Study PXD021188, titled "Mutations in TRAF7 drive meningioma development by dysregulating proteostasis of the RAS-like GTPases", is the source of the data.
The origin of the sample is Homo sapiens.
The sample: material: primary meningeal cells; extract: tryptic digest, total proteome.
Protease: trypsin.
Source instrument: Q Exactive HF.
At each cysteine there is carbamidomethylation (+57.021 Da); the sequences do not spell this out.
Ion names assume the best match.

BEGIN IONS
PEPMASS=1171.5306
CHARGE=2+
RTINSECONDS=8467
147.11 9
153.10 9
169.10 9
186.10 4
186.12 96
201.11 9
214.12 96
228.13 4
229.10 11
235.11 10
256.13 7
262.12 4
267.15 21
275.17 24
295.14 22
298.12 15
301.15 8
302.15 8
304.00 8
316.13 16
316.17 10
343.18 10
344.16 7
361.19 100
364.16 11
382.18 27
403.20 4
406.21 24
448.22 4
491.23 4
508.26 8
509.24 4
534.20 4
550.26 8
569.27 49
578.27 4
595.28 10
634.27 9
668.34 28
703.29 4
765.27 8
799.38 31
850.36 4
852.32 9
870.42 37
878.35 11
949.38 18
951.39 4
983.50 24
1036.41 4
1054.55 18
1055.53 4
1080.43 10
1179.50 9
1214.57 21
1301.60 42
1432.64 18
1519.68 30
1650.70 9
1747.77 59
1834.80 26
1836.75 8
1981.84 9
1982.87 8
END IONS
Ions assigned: 147.11 y1, 186.12 a2, 201.11 int. PM-CO, 214.12 b2, 229.10 int. PM, 235.11 int. FS, 267.15 int. FF-CO, 275.17 y3, 295.14 int. FF, 298.12 int. SPM-H2O, 302.15 int. AMV, 316.13 int. SPM, 316.17 int. LAM, 343.18 b3-H2O, 344.16 b3-NH3, 361.19 b3, 364.16 int. FFS-H2O, 382.18 int. FFS, 406.21 y4, 491.23 b4-NH3, 508.26 b4, 534.20 int. PMSMS, 569.27 y5, 595.28 b5, 668.34 y6, 799.38 y7, 870.42 y8, 983.50 y9, 1054.55 y10, 1214.57 y11, 1301.60 y12, 1432.64 y13, 1519.68 y14, 1650.70 y15, 1747.77 y16, 1834.80 y17
Best hit: NVFFSPMSMSCALAMVYMGAK (99%)
Bond coverage: 18 of 20
Protein: Serpin B6 (SERPINB6, P35237)
Protein positions: 26-46
Observed mass: 2341.047 Da
Stretches of unproven order: N1-V2, G19-A20